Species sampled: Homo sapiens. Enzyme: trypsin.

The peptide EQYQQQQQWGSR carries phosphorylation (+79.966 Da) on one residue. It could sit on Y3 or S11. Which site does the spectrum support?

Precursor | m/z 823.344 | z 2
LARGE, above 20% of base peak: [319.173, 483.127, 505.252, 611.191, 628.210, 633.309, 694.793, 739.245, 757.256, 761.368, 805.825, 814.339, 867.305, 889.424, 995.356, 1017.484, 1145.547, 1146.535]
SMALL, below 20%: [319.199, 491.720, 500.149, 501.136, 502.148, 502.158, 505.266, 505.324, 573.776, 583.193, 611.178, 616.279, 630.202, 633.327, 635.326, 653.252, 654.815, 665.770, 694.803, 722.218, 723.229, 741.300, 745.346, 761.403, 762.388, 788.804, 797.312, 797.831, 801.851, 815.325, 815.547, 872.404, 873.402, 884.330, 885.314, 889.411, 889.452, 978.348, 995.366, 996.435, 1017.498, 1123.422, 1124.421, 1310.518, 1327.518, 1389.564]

The peptide is EQY[+79.9663]QQQQQWGSR, with the modification on Y3. y3+ at 319.173, y4+ at 505.252 and y6+ at 761.368 will fit Y3 but will not fit S11.

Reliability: 99%
What each peak is: 319.173: y3+; 505.252: y4+; 633.309: y5+; 761.368: y6+; 889.424: y7+; 1017.484: y8+; 1145.547: y9+; 694.793: y10++; 501.136: b3+; 757.256: b5+; 885.314: b6+; 1327.518: b9+; 616.279: y5-NH3+; 872.404: y7-NH3+; 483.127: b3-H2O+; 611.191: b4-H2O+; 739.245: b5-H2O+; 867.305: b6-H2O+; 995.366: b7-H2O+; 1123.422: b8-H2O+; 814.339: parent-H2O++; 628.210: int QY[+79.9663]QQ